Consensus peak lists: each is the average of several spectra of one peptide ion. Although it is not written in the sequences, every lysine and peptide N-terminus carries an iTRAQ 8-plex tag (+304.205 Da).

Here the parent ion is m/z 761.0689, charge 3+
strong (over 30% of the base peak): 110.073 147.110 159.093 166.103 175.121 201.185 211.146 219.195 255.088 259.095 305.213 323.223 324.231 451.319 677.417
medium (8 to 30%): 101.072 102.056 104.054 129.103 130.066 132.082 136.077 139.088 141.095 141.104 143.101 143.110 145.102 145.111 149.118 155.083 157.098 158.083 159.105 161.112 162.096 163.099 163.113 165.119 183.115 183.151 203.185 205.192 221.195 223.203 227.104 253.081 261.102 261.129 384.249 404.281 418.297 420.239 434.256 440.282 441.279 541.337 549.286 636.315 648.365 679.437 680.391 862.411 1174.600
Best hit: EDSPEIQAWLQDNK
Estimated confidence: near certain
Modified residues: only the fixed ones
Chemical formula: C86[13C]14H157N25[15N]2O33
Calculated mass: 2280.1847 Da
Share of listed intensity explained: 21%
Backbone bonds with an ion: 7 of 13
Ions assigned:
| m/z | ion |
|---|---|
| 159.093 | immonium W |
| 451.319 | y1 |
| 305.213 | tag ion |
| 862.411 | b5 |
| 101.072 | immonium Q |
| 680.391 | y3 |
| 1174.600 | b8 |
| 102.056 | immonium E |
| 549.286 | b2 |
| 636.315 | b3 |
| 434.256 | b1 |

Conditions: The biological material was derived from Escherichia coli. The spectra were recorded with HCD fragmentation.